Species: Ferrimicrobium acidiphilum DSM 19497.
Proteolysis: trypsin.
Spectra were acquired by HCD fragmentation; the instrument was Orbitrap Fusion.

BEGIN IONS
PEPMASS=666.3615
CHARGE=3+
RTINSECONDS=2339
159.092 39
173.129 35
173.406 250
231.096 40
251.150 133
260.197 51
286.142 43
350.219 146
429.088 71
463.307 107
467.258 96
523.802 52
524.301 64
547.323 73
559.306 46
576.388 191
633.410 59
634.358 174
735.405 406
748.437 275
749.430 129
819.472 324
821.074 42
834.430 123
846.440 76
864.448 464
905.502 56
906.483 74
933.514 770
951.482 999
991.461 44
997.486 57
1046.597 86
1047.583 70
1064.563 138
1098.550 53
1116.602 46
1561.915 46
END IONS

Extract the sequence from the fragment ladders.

A precursor at m/z 666.3615 with charge 3+ means a neutral mass of 1996.063 Da.

y ladder, starting at 19.018 for water plus a proton, read from the C-terminus:
y2 260.197: +241.179 = tentatively K + L/I, order unknown
y4 547.323: +287.126 = tentatively M + R, or T + W, order unknown
y5 634.358: +87.035 = S
y6 735.405: +101.047 = T
y7 864.448: +129.043 = E
y8 951.482: +87.034 = S
y9 1064.563: +113.081 = L/I
Whole peptide (MH+) minus the last y ion: 932.51 = residues not identified by this step

Starting from a proton (1.007), the b series reads from the N-terminus:
b2 251.150: +250.143 = tentatively H + L/I, order unknown
b3 350.219: +99.069 = V
b4 463.307: +113.088 = L/I
b5 576.388: +113.081 = L/I
b6 633.410: +57.022 = G
b7 748.437: +115.027 = D
b8 819.472: +71.035 = A
b9 933.514: +114.042 = N
b10 1046.597: +113.083 = L/I

Reading, N- to C-terminus: (250.143 Da)VLLGDANLSETS(287.126 Da)(241.179 Da) (unresolved stretches are given as masses). L stands for leucine or isoleucine, which have the same mass.

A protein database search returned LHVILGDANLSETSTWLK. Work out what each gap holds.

LH accounts for the 250.143 gap (calc. 250.143).
TW accounts for the 287.126 gap (calc. 287.127).
LK accounts for the 241.179 gap (calc. 241.179).
Calculated mass 1996.063 Da; observed 1996.063 Da.

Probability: 0.99
Ion assignments: 260.197 is y2; 547.323 is y4; 634.358 is y5; 735.405 is y6; 864.448 is y7; 951.482 is y8; 1064.563 is y9; 251.150 is b2; 350.219 is b3; 463.307 is b4; 576.388 is b5; 633.410 is b6; 748.437 is b7; 819.472 is b8; 933.514 is b9; 467.258 is b9^2; 1046.597 is b10; 523.802 is b10^2; 846.440 is y7-H2O; 1116.602 is b11-NH3; 231.096 is internal ET; 286.142 is internal LGD; 159.092 is Imm-W; 524.301 is b10^2 M+1